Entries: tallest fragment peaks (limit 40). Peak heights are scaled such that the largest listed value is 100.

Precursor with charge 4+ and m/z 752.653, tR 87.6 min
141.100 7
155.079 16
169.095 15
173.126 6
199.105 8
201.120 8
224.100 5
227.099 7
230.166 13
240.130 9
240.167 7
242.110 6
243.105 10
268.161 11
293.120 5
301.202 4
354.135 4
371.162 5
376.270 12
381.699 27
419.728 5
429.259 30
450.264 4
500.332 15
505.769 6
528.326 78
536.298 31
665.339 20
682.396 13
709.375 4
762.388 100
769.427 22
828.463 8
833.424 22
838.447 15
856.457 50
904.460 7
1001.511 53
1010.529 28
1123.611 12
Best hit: [+229.1629]-AQVPGSSPGLLSLSLNQQPAAPEC[+57.0215]K[+229.1629]
Posterior probability: 99%
Formula: C125[13C]8H221N33[15N]2O41S
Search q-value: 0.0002
From protein: THO complex subunit 6 homolog (Thoc6, Q5U4D9)
Position in protein: 291-315
Observed mass: 3006.583 Da
Order not fixed by the main ion series: P4-G5, P8-G9, L11-Q18
Assigned peaks: internal PA-CO 141.100, internal PG 155.079, internal PA 169.095, internal LS-CO 173.126, internal PE-CO 199.105, internal LS 201.120, internal PGS-H2O 224.100, internal PE 227.099, whole tag 230.166, internal PAA 240.130, internal PGS 242.110, internal NQ 243.105, internal PGL 268.161, b1 301.202, internal NQQ 371.162, y1 376.270, y4++ 381.699, b2 429.259, a3 500.332, b3 528.326, y2 536.298, y3 665.339, b5 682.396, y4 762.388, b6 769.427, a7 828.463, y5 833.424, b7-H2O 838.447, b7 856.457, y6 904.460, y7 1001.511, b9 1010.529, b10 1123.611

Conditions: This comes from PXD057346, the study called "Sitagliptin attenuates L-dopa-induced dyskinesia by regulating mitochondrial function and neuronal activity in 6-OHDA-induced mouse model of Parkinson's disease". Organism: Mus musculus. Sample details: run type: fraction series; material: striatum; mixed conditions: vehicle + L-dopa and sitagliptin + L-dopa; fraction: fraction 11. Protein digestion was performed with trypsin. Which instrument and fragmentation? Orbitrap Exploris 240 and HCD.